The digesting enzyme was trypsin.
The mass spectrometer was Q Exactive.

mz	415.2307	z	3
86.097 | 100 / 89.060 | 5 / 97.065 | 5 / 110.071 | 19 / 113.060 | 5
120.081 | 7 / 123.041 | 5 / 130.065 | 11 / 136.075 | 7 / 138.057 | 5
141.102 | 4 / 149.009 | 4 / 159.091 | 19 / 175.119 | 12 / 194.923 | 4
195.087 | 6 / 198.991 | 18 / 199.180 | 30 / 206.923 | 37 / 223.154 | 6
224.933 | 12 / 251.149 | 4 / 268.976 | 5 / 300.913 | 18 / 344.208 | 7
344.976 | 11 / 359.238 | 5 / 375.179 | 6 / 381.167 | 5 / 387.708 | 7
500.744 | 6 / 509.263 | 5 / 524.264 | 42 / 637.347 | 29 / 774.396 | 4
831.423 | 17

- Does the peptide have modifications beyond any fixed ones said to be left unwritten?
  The answer is no.

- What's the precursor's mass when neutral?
  Computed: 1242.670 Da. Method: (m/z − 1.00728) × 3.

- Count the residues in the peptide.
  Peptide length = 10 residues.

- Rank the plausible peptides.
  LLWGHIFAMR (prob. 0.99)

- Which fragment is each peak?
  y1 at 175.119, y4 at 524.264, y5 at 637.347, y6 at 774.396, y6++ at 387.708, y7 at 831.423, y8++ at 509.263, y8-NH3++ at 500.744, a2 at 199.180, internal-GH at 195.087, internal-HI-CO at 223.154, internal-HI at 251.149, internal-WGH at 381.167, immonium L/I at 86.097, immonium H at 110.071, immonium F at 120.081, immonium W at 159.091

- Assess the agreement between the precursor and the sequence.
  The calculated m/z is 415.2305, so the error is +0.6 ppm.

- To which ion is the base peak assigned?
  m/z 86.097 corresponds to immonium L/I, i.e. the immonium ion of leucine or isoleucine.

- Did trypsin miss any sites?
  No site was missed.

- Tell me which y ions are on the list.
  y1, y4, y5, y6, y7 and y8.